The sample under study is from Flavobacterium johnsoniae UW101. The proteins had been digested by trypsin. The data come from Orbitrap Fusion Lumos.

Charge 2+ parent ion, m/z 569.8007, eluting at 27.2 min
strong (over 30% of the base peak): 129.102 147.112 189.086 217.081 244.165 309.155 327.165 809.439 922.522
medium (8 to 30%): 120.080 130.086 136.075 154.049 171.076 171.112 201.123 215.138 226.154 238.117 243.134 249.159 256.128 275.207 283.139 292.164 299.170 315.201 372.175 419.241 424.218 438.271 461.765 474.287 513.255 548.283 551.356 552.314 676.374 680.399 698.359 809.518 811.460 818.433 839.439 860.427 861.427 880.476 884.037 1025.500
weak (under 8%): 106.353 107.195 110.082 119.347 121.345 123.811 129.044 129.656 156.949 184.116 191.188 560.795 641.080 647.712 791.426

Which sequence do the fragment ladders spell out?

The 2+ precursor at m/z 569.8007 corresponds to a neutral mass of 1137.587 Da.

Starting from water plus a proton (19.018), the y series reads from the C-terminus:
y1 147.112: +128.094 = K
y2 275.207: +128.095 = K
y3 438.271: +163.064 = Y
y4 551.356: +113.085 = L/I
y5 680.399: +129.043 = E
y6 809.439: +129.040 = E
y7 922.522: +113.083 = L/I
From the final y ion to the whole peptide (MH+): 216.07 = a gap (could be D + T, or E + S, in either order)

Together the steps give <gap 216.07>LEELYKK, with each open stretch written as its mass. L = Leu or Ile.

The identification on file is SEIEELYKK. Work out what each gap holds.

216.07 = SE (calculated 216.075)
The peptide's calculated mass is 1137.592 Da.

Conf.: 0.99
Interpreted peaks: b2 (217.081) | y7 (922.522) | a2 (189.086) | y6 (809.439) | y1-H2O (129.102) | y1 (147.112) | imm(Y) (136.075) | y5 (680.399) | int. EIE (372.175) | y2 (275.207) | y1-NH3 (130.086) | y4 (551.356) | y3 (438.271) | y7²⁺ (461.765) | parent-H2O²⁺ (560.795) | y6-H2O (791.426)